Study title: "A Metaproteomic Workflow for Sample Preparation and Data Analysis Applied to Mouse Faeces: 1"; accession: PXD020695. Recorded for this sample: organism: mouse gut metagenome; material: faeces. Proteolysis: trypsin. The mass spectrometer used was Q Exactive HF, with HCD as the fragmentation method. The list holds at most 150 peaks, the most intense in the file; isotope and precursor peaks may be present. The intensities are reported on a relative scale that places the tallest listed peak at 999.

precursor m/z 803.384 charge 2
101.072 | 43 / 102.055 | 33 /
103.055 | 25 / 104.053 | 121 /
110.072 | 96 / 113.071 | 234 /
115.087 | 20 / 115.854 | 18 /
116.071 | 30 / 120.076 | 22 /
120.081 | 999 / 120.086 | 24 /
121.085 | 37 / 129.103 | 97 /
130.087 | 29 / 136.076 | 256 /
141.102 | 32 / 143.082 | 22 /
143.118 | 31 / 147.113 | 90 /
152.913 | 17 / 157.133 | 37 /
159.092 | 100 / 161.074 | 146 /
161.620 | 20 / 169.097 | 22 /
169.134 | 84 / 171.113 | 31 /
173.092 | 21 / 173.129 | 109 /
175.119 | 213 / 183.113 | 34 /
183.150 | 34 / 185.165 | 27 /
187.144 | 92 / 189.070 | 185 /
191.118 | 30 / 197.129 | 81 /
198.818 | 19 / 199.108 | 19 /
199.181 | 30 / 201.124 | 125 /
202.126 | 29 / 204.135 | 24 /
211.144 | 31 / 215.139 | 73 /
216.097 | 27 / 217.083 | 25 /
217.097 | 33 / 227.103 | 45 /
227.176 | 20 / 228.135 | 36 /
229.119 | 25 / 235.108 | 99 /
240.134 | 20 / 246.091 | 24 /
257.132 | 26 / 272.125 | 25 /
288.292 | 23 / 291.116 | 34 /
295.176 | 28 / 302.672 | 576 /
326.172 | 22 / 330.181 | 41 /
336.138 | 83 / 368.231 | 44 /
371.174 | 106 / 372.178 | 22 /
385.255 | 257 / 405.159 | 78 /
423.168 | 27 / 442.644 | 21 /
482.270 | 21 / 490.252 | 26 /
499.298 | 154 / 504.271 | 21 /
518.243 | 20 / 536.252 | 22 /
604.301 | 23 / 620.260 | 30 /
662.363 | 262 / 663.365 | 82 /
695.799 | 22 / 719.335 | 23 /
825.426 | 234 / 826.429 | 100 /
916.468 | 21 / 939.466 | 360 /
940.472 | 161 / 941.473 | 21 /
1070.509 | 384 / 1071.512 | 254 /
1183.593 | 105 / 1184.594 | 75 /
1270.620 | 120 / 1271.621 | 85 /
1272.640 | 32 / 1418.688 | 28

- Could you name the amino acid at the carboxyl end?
  R, arginine.

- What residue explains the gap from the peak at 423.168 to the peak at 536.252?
  Between the peaks lies a gap of 113.084, matching leucine or isoleucine (L/I), for which the residue mass is 113.084.

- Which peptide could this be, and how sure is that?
  - GMFSIMNYYNPLR 0.99

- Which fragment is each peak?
    104.053 Imm-M
  120.081 Imm-F
  121.085 Imm-F iso1
  136.076 Imm-Y
  161.074 a2
  173.129 SI-28 internal
  175.119 y1
  183.113 SI-18 internal
  183.150 PL-28 internal
  189.070 b2
  201.124 SI internal
  202.126 SI internal iso1
  211.144 PL internal
  217.097 FS-18 internal
  235.108 FS internal
  246.091 MN internal
  336.138 b3
  368.231 y3-17
  385.255 y3
  405.159 b4-18
  423.168 b4
  482.270 y4-17
  499.298 y4
  518.243 b5-18
  536.252 b5
  662.363 y5
  663.365 y5 iso1
  825.426 y6
  826.429 y6 iso1
  939.466 y7
  940.472 y7 iso1
  941.473 y7 iso2
  1070.509 y8
  1071.512 y8 iso1
  1183.593 y9
  1184.594 y9 iso1
  1270.620 y10
  1271.621 y10 iso1